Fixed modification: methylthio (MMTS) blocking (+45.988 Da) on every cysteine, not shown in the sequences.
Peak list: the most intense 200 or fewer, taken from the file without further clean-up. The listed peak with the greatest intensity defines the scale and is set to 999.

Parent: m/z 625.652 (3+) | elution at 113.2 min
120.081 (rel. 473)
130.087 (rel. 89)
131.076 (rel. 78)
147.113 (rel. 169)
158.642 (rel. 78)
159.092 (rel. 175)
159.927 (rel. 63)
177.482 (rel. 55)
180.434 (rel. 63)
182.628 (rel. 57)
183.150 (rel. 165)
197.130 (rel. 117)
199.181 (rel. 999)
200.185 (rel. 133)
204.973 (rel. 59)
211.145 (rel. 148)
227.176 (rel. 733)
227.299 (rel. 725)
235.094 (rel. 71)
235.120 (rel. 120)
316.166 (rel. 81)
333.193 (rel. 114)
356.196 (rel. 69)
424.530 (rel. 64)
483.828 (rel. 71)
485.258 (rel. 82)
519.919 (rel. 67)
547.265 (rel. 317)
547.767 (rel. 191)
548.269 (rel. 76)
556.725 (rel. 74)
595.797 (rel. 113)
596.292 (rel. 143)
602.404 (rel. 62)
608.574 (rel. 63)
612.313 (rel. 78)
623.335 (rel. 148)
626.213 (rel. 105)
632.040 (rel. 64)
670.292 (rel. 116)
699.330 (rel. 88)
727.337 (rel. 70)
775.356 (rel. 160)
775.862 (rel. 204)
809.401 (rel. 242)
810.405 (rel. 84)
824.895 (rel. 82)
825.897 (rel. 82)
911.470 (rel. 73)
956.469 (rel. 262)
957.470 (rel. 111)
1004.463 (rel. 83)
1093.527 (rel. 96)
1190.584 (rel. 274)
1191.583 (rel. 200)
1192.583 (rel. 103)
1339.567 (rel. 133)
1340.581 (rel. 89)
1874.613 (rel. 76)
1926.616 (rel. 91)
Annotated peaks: y4 = 623.335; y6 +AD = 809.401; y7 +F = 956.469; y8 +H = 1093.527; y8^2+ = 547.265; y9 +P = 1190.584; y9^2+ = 595.797; y10 +C = 1339.567; y10^2+ = 670.292; y12^2+ +PI = 775.356; y13^2+ +V = 824.895; b2 +LI = 227.176; a2 = 199.181; PI-CO internal = 183.150; VP internal = 197.130; PI internal = 211.145; PH internal = 235.120; immonium F = 120.081; immonium W = 159.092; a2 M+1 = 200.185; y8^2+ M+1 = 547.767; y8^2+ M+2 = 548.269; y12^2+ M+1 = 775.862; y6 M+1 = 810.405; y7 M+1 = 957.470; y9 M+1 = 1191.583; y9 M+2 = 1192.583; y10 M+1 = 1340.581
Candidate sequences: {"LIVPICPHFADYVWR": "very high, 99%"}
Mods: only the fixed ones | Matched intensity: 65% | Bond coverage: 8 of 14 | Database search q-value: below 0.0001 | Measured neutral mass: 1873.934 Da | Residues whose order the peaks leave open: P4-I5, A10-D11, Y12-R15

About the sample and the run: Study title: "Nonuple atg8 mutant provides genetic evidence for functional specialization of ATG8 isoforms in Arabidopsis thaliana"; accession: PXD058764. In terms of species, the sample is from Arabidopsis thaliana. Experimental condition: strain: Col-0; material: seedlings, 7-day-old; extract: streptavidin pull-down of biotinylated proteins, on-bead trypsin digest. The proteins were cleaved with trypsin. Acquisition: HCD on Orbitrap Exploris 480.